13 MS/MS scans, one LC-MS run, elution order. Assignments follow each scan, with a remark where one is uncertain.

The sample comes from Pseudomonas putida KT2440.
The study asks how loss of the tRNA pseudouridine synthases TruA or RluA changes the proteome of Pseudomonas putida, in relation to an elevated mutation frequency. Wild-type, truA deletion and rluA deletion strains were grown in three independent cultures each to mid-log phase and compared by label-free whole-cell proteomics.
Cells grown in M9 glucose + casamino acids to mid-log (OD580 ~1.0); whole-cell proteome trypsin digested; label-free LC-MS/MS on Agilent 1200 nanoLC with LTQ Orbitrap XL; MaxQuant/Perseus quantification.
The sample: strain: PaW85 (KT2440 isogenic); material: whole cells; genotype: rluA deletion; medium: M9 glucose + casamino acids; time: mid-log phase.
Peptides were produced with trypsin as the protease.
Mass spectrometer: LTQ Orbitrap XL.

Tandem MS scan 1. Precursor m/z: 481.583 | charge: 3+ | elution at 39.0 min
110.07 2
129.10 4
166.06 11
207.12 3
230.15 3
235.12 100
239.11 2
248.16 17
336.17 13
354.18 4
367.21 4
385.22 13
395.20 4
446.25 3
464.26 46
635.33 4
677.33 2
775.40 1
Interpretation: ATADRHINYQPR picked at isotope +1
Certainty: about even
Ions assigned: {"H immonium": 110.07, "y10 2+": 635.33, "y5": 677.33}

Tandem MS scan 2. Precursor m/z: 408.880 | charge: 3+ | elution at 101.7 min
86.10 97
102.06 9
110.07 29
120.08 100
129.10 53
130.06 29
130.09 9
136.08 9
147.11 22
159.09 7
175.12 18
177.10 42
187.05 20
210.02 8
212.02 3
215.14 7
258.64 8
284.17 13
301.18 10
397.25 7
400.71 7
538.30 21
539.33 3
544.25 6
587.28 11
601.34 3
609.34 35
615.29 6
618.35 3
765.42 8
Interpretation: SRNWAASYIR picked at isotope +1
Certainty: more likely than not
Ions assigned: {"L/I immonium": 86.10, "Y immonium": 136.08, "W immonium": 159.09, "y1": 175.12, "y4": 538.30, "b4": 544.25, "y5": 609.34, "b5": 615.29}

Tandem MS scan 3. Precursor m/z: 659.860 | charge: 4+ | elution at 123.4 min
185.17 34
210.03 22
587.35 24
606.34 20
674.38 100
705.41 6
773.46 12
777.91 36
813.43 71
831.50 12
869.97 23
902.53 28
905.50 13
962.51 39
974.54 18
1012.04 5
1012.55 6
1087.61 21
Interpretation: VLGNTQVNALAGIRPQGPDC[+57.0215]ATVRK picked at isotope +1
Certainty: highly likely
Ions assigned: {"a2": 185.17, "y14 2+": 777.91, "y15 2+": 813.43, "y16 2+": 869.97, "y17 2+": 905.50, "y18 2+": 962.51, "y19 2+": 1012.04}

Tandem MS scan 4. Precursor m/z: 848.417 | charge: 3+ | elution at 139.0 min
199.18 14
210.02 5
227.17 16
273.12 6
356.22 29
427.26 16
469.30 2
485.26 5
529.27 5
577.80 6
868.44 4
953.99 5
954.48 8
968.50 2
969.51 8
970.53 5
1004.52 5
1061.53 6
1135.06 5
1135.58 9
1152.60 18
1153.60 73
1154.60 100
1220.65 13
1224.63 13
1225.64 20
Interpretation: SGQFNTSFVESHPELTNYSIKR picked at isotope +2
Certainty: about even
Ions assigned: {"b3": 273.12, "y16 2+": 953.99, "y17 2+": 1004.52, "y18 2+": 1061.53, "y19 2+": 1135.06, "y10": 1220.65}

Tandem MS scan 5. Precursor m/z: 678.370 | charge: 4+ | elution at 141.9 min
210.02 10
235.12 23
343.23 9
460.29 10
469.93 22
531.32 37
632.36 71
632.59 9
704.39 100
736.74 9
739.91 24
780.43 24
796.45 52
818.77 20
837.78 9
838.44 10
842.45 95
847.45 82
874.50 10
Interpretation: ALADMGFKQGVLAPQERPDVAALRR picked at isotope +1
Certainty: highly likely
Ions assigned: {"y6 2+": 343.23, "y12 3+": 469.93, "y12 2+": 704.39, "y20 3+": 736.74, "y13 2+": 739.91, "y21 3+": 780.43, "y14 2+": 796.45, "y22 3+": 818.77, "y23 3+": 842.45, "y16 2+": 874.50}

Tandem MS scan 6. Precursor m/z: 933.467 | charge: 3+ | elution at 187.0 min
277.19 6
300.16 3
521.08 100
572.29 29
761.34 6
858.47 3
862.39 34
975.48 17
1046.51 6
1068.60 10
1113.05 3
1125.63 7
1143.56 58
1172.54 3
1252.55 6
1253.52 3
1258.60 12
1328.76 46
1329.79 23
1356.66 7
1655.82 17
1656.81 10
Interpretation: AIGEIFVTHQEMLADPALTDDVEQR
Certainty: highly likely
Ions assigned: {"int(IGE)": 300.16, "y10 2+": 572.29, "y6": 761.34, "y7": 862.39, "y8": 975.48, "y9": 1046.51, "y10": 1143.56, "y11": 1258.60, "b12": 1356.66, "b15": 1655.82}

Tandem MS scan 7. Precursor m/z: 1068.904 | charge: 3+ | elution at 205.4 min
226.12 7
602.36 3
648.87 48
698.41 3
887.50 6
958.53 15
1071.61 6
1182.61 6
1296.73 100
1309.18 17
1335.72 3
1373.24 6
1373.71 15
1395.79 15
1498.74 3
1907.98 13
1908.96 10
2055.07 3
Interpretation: ADKVNLSIGLYYDEAGVVPQLAAVDAVEKR picked at isotope +1
Certainty: about even
Ions assigned: {"int(PQ)": 226.12, "y5": 602.36, "y12 2+": 648.87, "y13 2+": 698.41, "y8": 887.50, "y9": 958.53, "y10": 1071.61, "y12": 1296.73, "y13": 1395.79, "b18": 1907.98}

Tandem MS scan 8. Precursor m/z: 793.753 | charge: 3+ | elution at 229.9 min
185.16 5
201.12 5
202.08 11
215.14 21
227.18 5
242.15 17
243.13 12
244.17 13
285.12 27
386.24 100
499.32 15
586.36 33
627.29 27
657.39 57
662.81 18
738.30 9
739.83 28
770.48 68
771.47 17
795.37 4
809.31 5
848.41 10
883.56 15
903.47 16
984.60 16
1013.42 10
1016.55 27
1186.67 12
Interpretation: IEAGKAYN[+0.9840]FEEAATLLASLPAAK
Certainty: highly likely
Ions assigned: {"y2-NH3": 201.12, "a2": 215.14, "int(LL)": 227.18, "b2": 243.13, "y4": 386.24, "y5": 499.32, "y6": 586.36, "b11 2+": 627.29, "y7": 657.39, "b12 2+": 662.81, "b14-H2O 2+": 739.83, "y8": 770.48, "b8": 848.41, "y9": 883.56, "y10": 984.60}

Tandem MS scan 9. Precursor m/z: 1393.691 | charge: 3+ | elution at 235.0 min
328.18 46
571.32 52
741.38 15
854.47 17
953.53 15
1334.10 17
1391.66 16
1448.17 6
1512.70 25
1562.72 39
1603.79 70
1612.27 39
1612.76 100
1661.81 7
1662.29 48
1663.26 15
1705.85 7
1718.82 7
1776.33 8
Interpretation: LVDVAQDLVVTEIDC[+57.0215]GTDQGLVMTPHIEGGDVVEPLGER picked at isotope +3
Certainty: less likely
Lower-ranked matches: LVDVAQDLVVTEIDC[+57.0215]GTDQ[+0.9840]GLVMTPHIEGGDVVEPLGER picked at isotope +2 (less likely)
Either deamidation, or the instrument picked a heavier isotope.
Ions assigned, taking the likeliest candidate: {"b3": 328.18, "y5": 571.32, "b7": 741.38, "b8": 854.47, "b9": 953.53, "y29 2+": 1562.72, "y15": 1603.79, "y30 2+": 1612.27, "y30 2+ 13C": 1612.76, "y31 2+": 1661.81}

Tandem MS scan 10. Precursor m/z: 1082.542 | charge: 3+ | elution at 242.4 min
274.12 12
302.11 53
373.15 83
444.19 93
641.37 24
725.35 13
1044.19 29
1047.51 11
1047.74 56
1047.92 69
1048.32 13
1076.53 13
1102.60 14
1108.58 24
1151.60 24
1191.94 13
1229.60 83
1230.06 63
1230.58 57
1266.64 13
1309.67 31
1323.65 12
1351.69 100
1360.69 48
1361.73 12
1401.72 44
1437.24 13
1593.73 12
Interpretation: DWAAVGNALDQHQLAFFPLHDWAPQLQR picked at isotope +1
Certainty: less likely
Lower-ranked matches: DWAAVGNALDQ[+0.9840]HQLAFFPLHDWAPQLQR (less likely); DWAAVGNALDQHQ[+0.9840]LAFFPLHDWAPQLQR (less likely)
Either deamidation, or the instrument picked a heavier isotope.
Ions assigned, taking the likeliest candidate: {"a2": 274.12, "b2": 302.11, "b3": 373.15, "b4": 444.19, "y5": 641.37, "precursor-NH3 3+": 1076.53, "y23 2+": 1351.69, "y11": 1360.69}

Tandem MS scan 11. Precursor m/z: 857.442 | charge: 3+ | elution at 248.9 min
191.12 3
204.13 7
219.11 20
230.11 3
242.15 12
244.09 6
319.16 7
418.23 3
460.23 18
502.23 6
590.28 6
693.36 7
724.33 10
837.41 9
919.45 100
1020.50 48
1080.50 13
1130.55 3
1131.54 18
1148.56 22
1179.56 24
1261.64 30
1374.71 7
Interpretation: FSFSEAALDQVILQTPEFQVDGK picked at isotope +1
Certainty: highly likely
Ions assigned: {"y2": 204.13, "int(QT)": 230.11, "int(LQ)": 242.15, "int(DQ)": 244.09, "y3": 319.16, "y4": 418.23, "y8 2+": 460.23, "int(PEFQ)": 502.23, "y6": 693.36, "y8": 919.45, "y9": 1020.50, "y10-H2O": 1130.55, "y10-NH3": 1131.54, "y10": 1148.56, "y11": 1261.64, "y12": 1374.71}

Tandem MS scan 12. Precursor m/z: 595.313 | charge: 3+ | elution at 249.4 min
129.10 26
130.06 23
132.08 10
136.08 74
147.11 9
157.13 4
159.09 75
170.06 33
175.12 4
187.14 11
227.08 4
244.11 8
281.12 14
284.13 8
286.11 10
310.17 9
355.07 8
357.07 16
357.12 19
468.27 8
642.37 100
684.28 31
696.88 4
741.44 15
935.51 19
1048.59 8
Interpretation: WGFSAWLGHVPALWR picked at isotope +1
Certainty: almost certain
Ions assigned: {"W immonium": 159.09, "y1": 175.12, "b2": 244.11, "y8 2+": 468.27, "y5": 642.37, "y12 2+": 696.88, "y6": 741.44, "y8": 935.51, "y9": 1048.59}

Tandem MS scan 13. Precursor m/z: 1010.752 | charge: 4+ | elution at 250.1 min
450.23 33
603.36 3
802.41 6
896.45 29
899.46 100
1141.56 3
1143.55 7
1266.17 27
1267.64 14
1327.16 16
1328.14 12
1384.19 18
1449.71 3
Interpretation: ETLEILGVHC[+57.0215]FGYQASEIVHIGQAIMNQPGEQNNLK picked at isotope +2
Certainty: about even
Ions assigned: {"y8 2+": 450.23, "y7": 802.41, "y8": 899.46, "y10": 1141.56, "b24 2+": 1327.16}